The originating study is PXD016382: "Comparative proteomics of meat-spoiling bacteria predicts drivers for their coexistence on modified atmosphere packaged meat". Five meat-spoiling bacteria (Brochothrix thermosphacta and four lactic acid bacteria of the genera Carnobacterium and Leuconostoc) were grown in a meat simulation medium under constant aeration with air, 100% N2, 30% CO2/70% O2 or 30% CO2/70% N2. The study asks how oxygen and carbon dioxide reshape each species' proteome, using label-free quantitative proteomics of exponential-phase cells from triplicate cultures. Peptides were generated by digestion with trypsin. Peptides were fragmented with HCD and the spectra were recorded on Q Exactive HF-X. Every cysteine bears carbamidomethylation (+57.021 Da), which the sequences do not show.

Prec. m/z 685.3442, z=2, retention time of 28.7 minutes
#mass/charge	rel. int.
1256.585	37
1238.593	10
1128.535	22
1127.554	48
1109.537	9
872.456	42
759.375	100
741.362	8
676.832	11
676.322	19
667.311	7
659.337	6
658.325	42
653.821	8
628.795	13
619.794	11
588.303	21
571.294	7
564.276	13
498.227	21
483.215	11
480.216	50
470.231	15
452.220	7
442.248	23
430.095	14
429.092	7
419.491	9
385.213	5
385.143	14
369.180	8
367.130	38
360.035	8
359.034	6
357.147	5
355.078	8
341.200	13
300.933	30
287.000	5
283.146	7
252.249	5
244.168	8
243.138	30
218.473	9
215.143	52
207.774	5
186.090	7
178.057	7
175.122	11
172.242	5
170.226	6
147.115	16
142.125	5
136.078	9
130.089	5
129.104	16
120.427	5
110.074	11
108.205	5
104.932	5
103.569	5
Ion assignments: 110.074 immonium H, 129.104 y1-H2O, 130.089 y1-NH3, 147.115 y1, 215.143 a2, 243.138 b2, 341.200 y3, 369.180 internal N(-nh3)GTI, 385.143 internal EN(-nh3)GT, 442.248 y4, 470.231 a5, 480.216 b5-H2O, 498.227 b5, 564.276 y11 2+, 571.294 y5, 619.794 y12-H2O 2+, 628.795 y12 2+, 658.325 y6, 676.832 parent-NH3 2+, 741.362 y7-H2O, 759.375 y7, 872.456 y8, 1109.537 y11-H2O, 1127.554 y11, 1238.593 y12-H2O, 1256.585 y12
Likeliest peptide: IEN(-nh3)GTITSETGHK - 70%
Measured neutral mass: 1368.674 Da